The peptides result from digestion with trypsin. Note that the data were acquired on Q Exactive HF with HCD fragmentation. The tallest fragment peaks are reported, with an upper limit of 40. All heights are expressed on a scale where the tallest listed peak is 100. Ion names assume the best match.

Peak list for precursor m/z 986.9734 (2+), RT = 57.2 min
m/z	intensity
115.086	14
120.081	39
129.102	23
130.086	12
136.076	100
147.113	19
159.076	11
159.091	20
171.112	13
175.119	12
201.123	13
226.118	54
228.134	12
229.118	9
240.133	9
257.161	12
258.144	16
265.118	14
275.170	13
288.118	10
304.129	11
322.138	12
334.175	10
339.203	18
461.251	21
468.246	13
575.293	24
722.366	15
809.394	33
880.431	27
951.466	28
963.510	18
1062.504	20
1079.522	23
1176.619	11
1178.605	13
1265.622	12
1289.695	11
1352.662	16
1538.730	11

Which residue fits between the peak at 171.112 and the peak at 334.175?
The observed gap, 163.063, agrees with the residue mass of tyrosine (Y), 163.063.

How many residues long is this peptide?
The peptide is 18 residues long.

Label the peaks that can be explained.
immonium F 120.081; y1-H2O 129.102; y1-NH3 130.086; immonium Y 136.076; y1 147.113; TG internal 159.076; immonium W 159.091; b2 171.112; VQ internal 228.134; y2-H2O 257.161; y2-NH3 258.144; YT internal 265.118; y2 275.170; TGE internal 288.118; GYT-H2O internal 304.129; GYT internal 322.138; b3 334.175; y3 461.251; y4 575.293; y5 722.366; y6 809.394; y7 880.431; y8 951.466; y9-NH3 1062.504; y9 1079.522; y10 1178.605; y11 1265.622; y12 1352.662; y14 1538.730

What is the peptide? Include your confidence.
LGYTGESSVQAASFNWQK - 99%